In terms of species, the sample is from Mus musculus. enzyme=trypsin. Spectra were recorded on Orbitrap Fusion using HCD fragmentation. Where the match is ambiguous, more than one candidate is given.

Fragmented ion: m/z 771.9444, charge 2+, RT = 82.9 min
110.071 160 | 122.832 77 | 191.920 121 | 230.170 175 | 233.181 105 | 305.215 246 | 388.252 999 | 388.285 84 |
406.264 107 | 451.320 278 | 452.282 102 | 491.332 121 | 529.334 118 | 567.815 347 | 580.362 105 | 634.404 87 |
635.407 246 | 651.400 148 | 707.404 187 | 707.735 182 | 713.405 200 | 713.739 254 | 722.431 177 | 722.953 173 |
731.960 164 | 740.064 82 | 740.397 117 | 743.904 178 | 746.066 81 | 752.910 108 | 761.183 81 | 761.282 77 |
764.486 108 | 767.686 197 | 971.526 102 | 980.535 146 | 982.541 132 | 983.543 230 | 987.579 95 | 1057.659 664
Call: (+304.21)-T(+79.97)PPVLAEK(+304.21)
Confidence: firm
Mods: a TMTpro tag on the N-terminus, phosphorylation on T1 and a TMTpro tag on K8; Calculated mass: 1541.8715 Da; Error: +1.8 ppm; Bonds covered: 5 of 7; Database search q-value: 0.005; Measured neutral mass: 1541.874 Da
Fragment matches:
110.071 160 "?" | 122.832 77 "?" | 191.920 121 "?" | 230.170 175 "?" | 233.181 105 "?" | 305.215 246 "tag ion" | 388.252 999 "?" | 388.285 84 "?" |
406.264 107 "?" | 451.320 278 "y1" | 452.282 102 "?" | 491.332 121 "?" | 529.334 118 "y7^2" | 567.815 347 "?" | 580.362 105 "y2" | 634.404 87 "?" |
635.407 246 "?" | 651.400 148 "y3" | 707.404 187 "?" | 707.735 182 "?" | 713.405 200 "?" | 713.739 254 "?" | 722.431 177 "?" | 722.953 173 "precursor-98^2" |
731.960 164 "?" | 740.064 82 "?" | 740.397 117 "?" | 743.904 178 "?" | 746.066 81 "?" | 752.910 108 "?" | 761.183 81 "?" | 761.282 77 "?" |
764.486 108 "y4" | 767.686 197 "?" | 971.526 102 "?" | 980.535 146 "?" | 982.541 132 "?" | 983.543 230 "?" | 987.579 95 "?" | 1057.659 664 "y7"